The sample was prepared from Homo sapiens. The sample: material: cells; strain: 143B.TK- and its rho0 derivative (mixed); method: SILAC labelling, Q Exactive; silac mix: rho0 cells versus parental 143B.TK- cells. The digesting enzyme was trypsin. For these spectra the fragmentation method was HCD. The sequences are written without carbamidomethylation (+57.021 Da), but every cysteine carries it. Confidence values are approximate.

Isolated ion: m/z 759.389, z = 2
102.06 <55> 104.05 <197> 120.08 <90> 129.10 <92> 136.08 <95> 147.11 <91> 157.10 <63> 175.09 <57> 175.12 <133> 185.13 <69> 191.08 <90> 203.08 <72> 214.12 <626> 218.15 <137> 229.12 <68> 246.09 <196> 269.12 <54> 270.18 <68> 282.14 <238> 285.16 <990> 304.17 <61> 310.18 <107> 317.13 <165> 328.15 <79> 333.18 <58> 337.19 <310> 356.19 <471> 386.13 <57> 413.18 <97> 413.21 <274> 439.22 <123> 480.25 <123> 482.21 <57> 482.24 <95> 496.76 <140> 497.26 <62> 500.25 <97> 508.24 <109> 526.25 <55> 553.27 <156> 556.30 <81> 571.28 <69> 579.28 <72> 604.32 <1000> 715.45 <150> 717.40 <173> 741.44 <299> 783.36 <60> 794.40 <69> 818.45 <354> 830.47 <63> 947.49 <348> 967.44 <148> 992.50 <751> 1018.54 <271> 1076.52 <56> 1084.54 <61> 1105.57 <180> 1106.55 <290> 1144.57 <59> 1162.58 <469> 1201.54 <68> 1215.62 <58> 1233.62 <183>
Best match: (carb)-GLAAGSAETLPANFR - 0.99
Mods: carbamylation on the N-terminus; Backbone bonds with an ion: 10 of 14; Protein: Liprin-alpha-1 (PPFIA1, Q13136); Protein positions: 1151-1165; Measured neutral mass: 1516.763 Da
Fragment ions: 102.06 -> imm. E, 120.08 -> imm. F, 175.12 -> y(1), 185.13 -> int LA, 214.12 -> b(2), 285.16 -> b(3), 356.19 -> b(4), 413.21 -> b(5), 482.24 -> b(6)-H2O, 500.25 -> b(6), 553.27 -> b(7)-H2O, 571.28 -> b(7), 604.32 -> y(5), 717.40 -> y(6), 783.36 -> b(9)-H2O, 818.45 -> y(7), 947.49 -> y(8), 1018.54 -> y(9), 1105.57 -> y(10), 1144.57 -> y(11)-H2O, 1162.58 -> y(11), 1215.62 -> y(12)-H2O, 1233.62 -> y(12)